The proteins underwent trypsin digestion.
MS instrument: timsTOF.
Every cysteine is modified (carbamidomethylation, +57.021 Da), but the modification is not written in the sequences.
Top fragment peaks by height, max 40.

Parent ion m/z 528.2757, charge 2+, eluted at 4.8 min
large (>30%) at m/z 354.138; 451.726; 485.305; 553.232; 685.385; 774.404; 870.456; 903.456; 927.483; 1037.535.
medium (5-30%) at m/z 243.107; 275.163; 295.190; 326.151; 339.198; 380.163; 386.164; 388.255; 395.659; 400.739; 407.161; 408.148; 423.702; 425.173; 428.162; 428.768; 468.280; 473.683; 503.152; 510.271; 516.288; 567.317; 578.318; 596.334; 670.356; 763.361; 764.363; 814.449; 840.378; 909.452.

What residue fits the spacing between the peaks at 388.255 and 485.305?
It works out to 97.050, which fits proline (P) (residue mass 97.053).

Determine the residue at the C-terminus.
Lysine (K).

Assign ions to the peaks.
[(388.255, "y3"), (485.305, "y4"), (685.385, "y6"), (870.456, "y8"), (927.483, "y9"), (243.107, "b3"), (909.452, "b9"), (468.280, "y4-NH3"), (596.334, "y5-H2O"), (354.138, "b4-NH3"), (425.173, "b5-NH3"), (553.232, "b6-H2O"), (763.361, "b8-H2O"), (764.363, "b8-NH3"), (339.198, "int PLQ"), (386.164, "int GQAE")]

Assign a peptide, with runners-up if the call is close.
{"QGGQAEPLQK": "99%"}

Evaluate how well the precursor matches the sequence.
theoretical_mz=528.2776; error=-3.7 ppm.